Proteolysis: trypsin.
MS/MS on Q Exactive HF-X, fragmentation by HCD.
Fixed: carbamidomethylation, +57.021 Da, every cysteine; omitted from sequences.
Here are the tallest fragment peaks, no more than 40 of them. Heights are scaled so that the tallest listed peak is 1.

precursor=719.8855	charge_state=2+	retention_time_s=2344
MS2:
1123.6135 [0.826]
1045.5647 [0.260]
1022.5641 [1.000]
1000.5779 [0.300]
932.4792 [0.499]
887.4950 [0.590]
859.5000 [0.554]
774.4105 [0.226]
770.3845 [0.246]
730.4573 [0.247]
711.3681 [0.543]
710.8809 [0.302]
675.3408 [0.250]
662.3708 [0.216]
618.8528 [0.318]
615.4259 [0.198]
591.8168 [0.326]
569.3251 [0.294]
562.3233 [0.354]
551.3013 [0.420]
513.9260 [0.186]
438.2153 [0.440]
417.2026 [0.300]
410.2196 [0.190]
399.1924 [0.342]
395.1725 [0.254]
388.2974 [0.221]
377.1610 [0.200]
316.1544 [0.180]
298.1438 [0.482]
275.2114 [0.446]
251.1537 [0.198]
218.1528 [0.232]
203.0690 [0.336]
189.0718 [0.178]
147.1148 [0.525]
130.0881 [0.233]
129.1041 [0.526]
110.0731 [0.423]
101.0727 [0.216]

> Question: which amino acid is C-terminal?
K, lysine.

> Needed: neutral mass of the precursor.
1437.756 Da [(m/z − 1.00728) × 2].

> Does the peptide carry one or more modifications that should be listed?
Yes. Reportable: deamidation on N1.

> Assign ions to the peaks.
147.1148 y1+ +K, 275.2114 y2+ +K, 388.2974 y3+ +I, 615.4259 y5+ +QV, 730.4573 y6+ +D, 859.5000 y7+ +E, 1022.5641 y8+ +Y, 1123.6135 y9+ +T, 618.8528 y10++ +L, 662.3708 y11++ +S, 203.0690 b2+ +N[Deamidated]S, 316.1544 b3+ +L, 417.2026 b4+ +T, 129.1041 y1-H2O+, 130.0881 y1-NH3+, 298.1438 b3-H2O+, 399.1924 b4-H2O+, 710.8809 precursor-H2O++, 711.3681 precursor-NH3++, 101.0727 Imm-Q

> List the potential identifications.
* N[Deamidated]SLTYEDQVIKK - firm, 99%

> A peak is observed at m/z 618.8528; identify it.
m/z 618.8528 is y10++: the last 10 residues (LTYEDQVIKK), charge 2+.

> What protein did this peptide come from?
Stress response regulator gls24 homolog (MX635_07815, A0AAW8RDU4, Carnobacterium divergens), residues 25 to 36 (shared; other genes: 1).